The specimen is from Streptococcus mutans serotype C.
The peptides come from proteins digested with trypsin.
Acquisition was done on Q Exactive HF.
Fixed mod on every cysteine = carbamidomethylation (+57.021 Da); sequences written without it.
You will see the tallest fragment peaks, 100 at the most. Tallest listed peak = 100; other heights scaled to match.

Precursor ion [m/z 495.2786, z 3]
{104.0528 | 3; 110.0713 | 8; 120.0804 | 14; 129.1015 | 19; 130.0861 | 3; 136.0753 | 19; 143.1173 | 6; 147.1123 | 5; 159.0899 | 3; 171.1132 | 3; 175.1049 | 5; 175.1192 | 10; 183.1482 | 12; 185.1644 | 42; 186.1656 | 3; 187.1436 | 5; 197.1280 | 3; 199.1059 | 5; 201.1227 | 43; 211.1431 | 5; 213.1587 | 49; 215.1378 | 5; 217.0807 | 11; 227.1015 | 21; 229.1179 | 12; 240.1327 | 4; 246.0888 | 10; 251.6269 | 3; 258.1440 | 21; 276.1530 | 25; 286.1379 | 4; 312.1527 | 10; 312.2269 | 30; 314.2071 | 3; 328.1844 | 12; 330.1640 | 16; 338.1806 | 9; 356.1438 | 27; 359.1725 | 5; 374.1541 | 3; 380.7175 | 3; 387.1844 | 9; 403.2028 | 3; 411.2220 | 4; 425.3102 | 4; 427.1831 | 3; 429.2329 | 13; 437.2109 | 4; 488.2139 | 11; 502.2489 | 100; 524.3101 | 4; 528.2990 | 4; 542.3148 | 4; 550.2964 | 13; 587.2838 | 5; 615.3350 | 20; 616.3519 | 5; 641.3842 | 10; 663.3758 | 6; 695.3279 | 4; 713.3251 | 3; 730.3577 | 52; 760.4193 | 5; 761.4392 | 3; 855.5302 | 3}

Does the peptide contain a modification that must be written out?
Nope.

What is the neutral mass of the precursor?
The m/z less the proton mass (1.00728), all multiplied by 3, is 1482.814 Da.

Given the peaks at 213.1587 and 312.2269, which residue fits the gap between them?
A gap of 99.0682 fits valine (V), residue mass 99.0684.

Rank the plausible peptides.
LVVLDTIDLPEEK
Conf.: secure
Not ruled out: -

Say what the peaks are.
147.1123 y1, 276.1530 y2, 502.2489 y4, 251.6269 y4^2+, 615.3350 y5, 730.3577 y6, 213.1587 b2, 312.2269 b3, 425.3102 b4, 641.3842 b6, 129.1015 y1-H2O, 130.0861 y1-NH3, 258.1440 y2-H2O, 387.1844 y3-H2O, 713.3251 y6-NH3, 185.1644 a2, 183.1482 int. LP-CO, 187.1436 int. TI-CO, 197.1280 int. TI-H2O, 199.1059 int. PE-CO, 201.1227 int. LD-CO, 211.1431 int. LP, 215.1378 int. TI, 217.0807 int. DT, 227.1015 int. PE, 229.1179 int. LD, 312.1527 int. LDT-H2O, 328.1844 int. VLD, 330.1640 int. LDT, 356.1438 int. PEE, 429.2329 int. VLDT, 186.1656 a2 isotope

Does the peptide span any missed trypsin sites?
No missed cleavages.

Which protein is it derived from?
Ribose-phosphate pyrophosphokinase 1 (prs1, Q8DWM2), residues 273 to 285.

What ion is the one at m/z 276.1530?
The peak at m/z 276.1530 is the ion y2, which here means the last 2 residues (EK), charge 1+.